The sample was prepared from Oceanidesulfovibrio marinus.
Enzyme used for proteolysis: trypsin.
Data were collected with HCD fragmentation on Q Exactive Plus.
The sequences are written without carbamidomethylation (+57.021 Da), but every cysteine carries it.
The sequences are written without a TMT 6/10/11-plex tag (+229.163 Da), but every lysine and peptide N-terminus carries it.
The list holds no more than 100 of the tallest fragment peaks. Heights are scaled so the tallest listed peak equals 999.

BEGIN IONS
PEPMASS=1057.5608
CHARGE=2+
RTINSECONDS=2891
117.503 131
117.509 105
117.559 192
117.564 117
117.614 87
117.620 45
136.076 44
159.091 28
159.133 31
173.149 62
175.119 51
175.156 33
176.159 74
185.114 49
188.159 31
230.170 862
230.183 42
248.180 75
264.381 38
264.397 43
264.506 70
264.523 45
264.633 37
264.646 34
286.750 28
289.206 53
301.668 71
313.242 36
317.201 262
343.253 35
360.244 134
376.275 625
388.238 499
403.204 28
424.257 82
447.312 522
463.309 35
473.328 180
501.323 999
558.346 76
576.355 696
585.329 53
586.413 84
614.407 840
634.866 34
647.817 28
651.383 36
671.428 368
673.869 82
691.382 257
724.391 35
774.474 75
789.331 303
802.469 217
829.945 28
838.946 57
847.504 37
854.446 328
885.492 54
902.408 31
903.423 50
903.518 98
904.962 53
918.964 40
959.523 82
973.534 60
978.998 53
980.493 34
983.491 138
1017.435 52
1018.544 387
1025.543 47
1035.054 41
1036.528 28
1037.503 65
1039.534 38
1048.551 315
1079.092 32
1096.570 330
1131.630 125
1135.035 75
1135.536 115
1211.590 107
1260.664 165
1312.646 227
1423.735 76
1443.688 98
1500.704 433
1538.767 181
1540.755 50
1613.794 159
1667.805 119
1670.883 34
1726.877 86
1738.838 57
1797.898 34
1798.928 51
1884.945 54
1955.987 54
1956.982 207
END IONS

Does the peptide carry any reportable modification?
The answer is no.

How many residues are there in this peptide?
15 residues in total.

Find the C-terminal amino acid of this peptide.
Lysine [K].

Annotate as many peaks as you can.
376.275 → y1 +K
447.312 → y2 +A
576.355 → y3 +E
691.382 → y4 +D
854.446 → y5 +Y
983.491 → y6 +E
1096.570 → y7 +L
1211.590 → y8 +D
1312.646 → y9 +T
1443.688 → y10 +M
1500.704 → y11 +G
1613.794 → y12 +L
1726.877 → y13 +L
1797.898 → y14 +A
317.201 → b1 +S
388.238 → b2 +A
501.323 → b3 +L
614.407 → b4 +L
671.428 → b5 +G
802.469 → b6 +M
903.518 → b7 +T
1018.544 → b8 +D
1131.630 → b9 +L
1260.664 → b10 +E
1423.735 → b11 +Y
1538.767 → b12 +D
1667.805 → b13 +E
1738.838 → b14 +A
558.346 → y3-H2O
647.817 → y9-H2O++
289.206 → a1
360.244 → a2
473.328 → a3
586.413 → a4
774.474 → a6
1048.551 → p-H2O++
136.076 → Imm-Y
230.170 → intact tag

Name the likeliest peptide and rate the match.
- SALLGMTDLEYDEAK [confident]

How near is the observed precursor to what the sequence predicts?
The calculated m/z is 1057.5582, so the error is +2.4 ppm.